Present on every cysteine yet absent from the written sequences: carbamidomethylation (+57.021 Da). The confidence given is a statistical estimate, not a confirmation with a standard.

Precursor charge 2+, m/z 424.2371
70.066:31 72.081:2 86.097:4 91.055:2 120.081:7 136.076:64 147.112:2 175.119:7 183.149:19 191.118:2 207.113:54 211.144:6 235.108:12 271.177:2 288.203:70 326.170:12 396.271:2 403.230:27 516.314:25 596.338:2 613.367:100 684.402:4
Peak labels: y1 = 175.119 | y2 = 288.203 | y3 = 403.230 | y4 = 516.314 | y5 = 613.367 | y6 = 684.402 | b2 = 235.108 | y2-NH3 = 271.177 | y5-NH3 = 596.338 | a2 = 207.113 | int PL-CO = 183.149 | int PL = 211.144 | int PLD = 326.170 | imm(P) = 70.066 | imm(L/I) = 86.097 | imm(Y) = 136.076
Potential peptides:
#1 YAPLDLR | very high
Modifications: none | Molecular formula: C39H62N10O11 | Share of listed intensity explained: 96% | Cleavages seen: 6 of 6 | Observed mass: 846.460 Da

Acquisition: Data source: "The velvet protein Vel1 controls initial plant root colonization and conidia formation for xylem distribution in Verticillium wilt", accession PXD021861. Organism of origin: Verticillium dahliae JR2. Proteins were digested with trypsin. Source instrument: Q Exactive HF. Processing: isotope clusters collapsed and converted to charge 1; other peaks left as measured.